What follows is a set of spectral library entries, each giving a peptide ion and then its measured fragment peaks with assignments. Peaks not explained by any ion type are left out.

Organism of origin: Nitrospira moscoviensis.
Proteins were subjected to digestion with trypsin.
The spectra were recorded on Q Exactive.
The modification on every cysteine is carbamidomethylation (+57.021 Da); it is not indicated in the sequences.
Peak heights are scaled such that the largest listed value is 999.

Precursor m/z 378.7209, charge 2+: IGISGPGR
[70.066,70] immonium P
[86.097,999] immonium L/I
[143.117,65] a2
[171.112,36] b2
[175.118,40] y1
[285.155,27] y6-NH3(2+)
[386.213,26] y4
[473.244,74] y5
[643.347,38] y7
Reliability: very high, 99%

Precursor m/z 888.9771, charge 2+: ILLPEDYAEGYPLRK
[199.179,849] a2
[227.174,999] b2
[342.127,412] internal-PED
[513.350,248] y4
[719.347,439] y12(2+)
[733.428,407] y6
[862.468,314] y7
[933.506,239] y8
[1096.576,201] y9
[1211.586,401] y10
[1340.616,145] y11
[1437.702,645] y12
[1438.698,815] y12+i
Reliability: very high, 99%

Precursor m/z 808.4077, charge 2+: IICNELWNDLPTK
[129.102,248] y1-H2O
[133.042,472] immonium C(cam)
[147.112,220] y1
[159.091,119] immonium W
[199.106,112] internal-PT
[199.180,791] a2
[227.174,194] b2
[230.148,66] y2-H2O
[248.159,149] y2
[274.121,77] internal-IC
[275.079,240] internal-CN
[327.201,78] y3-H2O
[345.211,999] y3
[357.176,123] internal-NEL
[387.204,82] b3
[404.122,383] internal-CNE
[416.156,103] internal-WND
[458.295,282] y4
[517.204,195] internal-ICNE
[529.237,82] internal-LWND
[573.323,125] y5
[630.293,88] b5
[687.364,172] y6
[873.441,282] y7
[986.521,154] y8
[1115.568,99] y9
[1229.615,120] y10
[1389.643,116] y11
Reliability: very high, 99%

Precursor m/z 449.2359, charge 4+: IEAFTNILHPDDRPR
[175.118,376] y1
[214.639,221] y3(2+)
[215.138,999] a2
[243.133,294] b2
[272.150,651] y4(2+)
[378.193,399] y6(2+)
[428.269,347] y3
[446.721,429] y7(2+)
[503.264,479] y8(2+)
[543.299,336] y4
[559.804,282] y9(2+)
[616.827,298] y10(2+)
[667.350,544] y11(2+)
[738.350,237] y6-NH3
[755.375,536] y6
Reliability: very high, 99%